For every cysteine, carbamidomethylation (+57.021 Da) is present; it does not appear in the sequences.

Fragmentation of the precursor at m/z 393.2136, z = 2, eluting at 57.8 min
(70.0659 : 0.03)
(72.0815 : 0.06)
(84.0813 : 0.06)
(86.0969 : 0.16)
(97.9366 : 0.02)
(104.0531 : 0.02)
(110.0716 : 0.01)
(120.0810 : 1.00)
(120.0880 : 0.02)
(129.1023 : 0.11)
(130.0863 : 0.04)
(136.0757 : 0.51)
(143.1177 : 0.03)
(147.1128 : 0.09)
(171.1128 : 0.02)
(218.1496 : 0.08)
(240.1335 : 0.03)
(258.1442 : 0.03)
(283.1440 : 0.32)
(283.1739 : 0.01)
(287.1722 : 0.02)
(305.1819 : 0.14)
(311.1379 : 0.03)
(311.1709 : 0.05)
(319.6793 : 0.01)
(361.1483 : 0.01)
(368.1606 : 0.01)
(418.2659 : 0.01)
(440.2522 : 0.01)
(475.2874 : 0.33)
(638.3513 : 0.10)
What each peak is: [(84.0813, "imm(K-17)"), (86.0969, "imm(L/I)"), (120.0810, "imm(F)"), (129.1023, "y1-18"), (130.0863, "y1-17"), (136.0757, "imm(Y)"), (143.1177, "int. GI-28"), (147.1128, "y1"), (171.1128, "int. GI"), (218.1496, "y2"), (240.1335, "int. GIS-18"), (258.1442, "int. GIS"), (283.1440, "a2"), (287.1722, "y3-18"), (305.1819, "y3"), (311.1379, "b2"), (319.6793, "y6^2+"), (368.1606, "b3"), (418.2659, "y4"), (475.2874, "y5"), (638.3513, "y6")]
Best candidate: FYGISAK
Reliability: secure, 99%
Theoretical neutral mass: 784.4119 Da; Intensity explained: 93%; Protein match: Calreticulin (NEMVEDRAFT_v1g61368, A7RK57); Residues the ladder does not order: none

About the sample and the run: Biological source: Nematostella vectensis. The peptides result from digestion with trypsin. Instrument: Q Exactive (fragmentation by HCD).